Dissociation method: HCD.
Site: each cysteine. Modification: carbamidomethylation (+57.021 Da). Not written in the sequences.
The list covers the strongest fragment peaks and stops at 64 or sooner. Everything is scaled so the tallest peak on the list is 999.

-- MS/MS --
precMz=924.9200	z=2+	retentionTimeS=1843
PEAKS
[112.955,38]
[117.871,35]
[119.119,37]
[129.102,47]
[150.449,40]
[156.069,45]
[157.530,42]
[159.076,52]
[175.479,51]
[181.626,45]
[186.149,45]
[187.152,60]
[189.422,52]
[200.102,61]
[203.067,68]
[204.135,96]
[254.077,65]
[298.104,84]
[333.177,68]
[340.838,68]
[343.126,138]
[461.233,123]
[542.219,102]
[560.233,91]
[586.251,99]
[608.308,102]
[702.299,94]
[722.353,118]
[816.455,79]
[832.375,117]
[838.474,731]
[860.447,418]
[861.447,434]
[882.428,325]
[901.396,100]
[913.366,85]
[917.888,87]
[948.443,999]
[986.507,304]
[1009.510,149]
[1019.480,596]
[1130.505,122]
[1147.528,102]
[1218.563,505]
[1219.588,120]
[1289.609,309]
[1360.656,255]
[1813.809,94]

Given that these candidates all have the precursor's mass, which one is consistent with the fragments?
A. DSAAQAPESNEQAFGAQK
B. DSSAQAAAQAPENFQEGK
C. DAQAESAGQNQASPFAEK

DSSAQAAAQAPENFQEGK, labeled B. Matched b and y ions by option: 1 for A, 15 for B and 0 for C.

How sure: 0.99
Ions assigned: y2+ 204.135, y3+ 333.177, y4+ 461.233, y5+ 608.308, y6+ 722.353, y8+ 948.443, y9+ 1019.480, y10+ 1147.528, y11+ 1218.563, y12+ 1289.609, y13+ 1360.656, b2+ 203.067, b6+ 560.233, b8+ 702.299, b10+ 901.396, y1-H2O+ 129.102, y10-NH3+ 1130.505, b4-H2O+ 343.126, b6-H2O+ 542.219, SA internal 159.076, AQ internal 200.102